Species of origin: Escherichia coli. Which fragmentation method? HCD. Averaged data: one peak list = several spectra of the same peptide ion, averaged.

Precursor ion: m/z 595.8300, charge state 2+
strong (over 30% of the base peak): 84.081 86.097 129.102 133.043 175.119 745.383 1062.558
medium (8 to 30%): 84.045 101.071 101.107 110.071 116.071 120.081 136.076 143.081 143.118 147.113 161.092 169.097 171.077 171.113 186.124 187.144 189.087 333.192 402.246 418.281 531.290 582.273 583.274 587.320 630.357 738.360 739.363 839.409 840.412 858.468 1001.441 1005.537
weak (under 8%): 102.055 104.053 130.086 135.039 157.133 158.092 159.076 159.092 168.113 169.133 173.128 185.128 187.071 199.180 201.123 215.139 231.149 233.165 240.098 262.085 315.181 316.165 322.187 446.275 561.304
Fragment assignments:
y1	175.12
y3	402.25
y4	531.29
y5	630.36
y6	745.38
y7	858.47
y8	1005.54
y9	1062.56
b2	186.12
b3	333.19
b4	446.28
b5	561.30
y1-NH3	158.09
b2-H2O	168.11
b2-NH3	169.10
b3-H2O	315.18
b3-NH3	316.17
a1	101.11
a4	418.28
p-NH3^2	587.32
immonium E-H2O	84.05
immonium K-NH3	84.08
immonium L/I	86.10
immonium Q	101.07
immonium E	102.06
immonium F	120.08
Putative peptide: KGFIDVEQVR 0.99
Modified residues: none
Monoisotopic mass: 1189.6455 Da
Bonds covered: 8 of 9
Protein: Glucose-1-phosphate thymidylyltransferase 1 (rfbA, P37744)
Taxon: Escherichia coli
Order not shown by the fragments: Q8-V9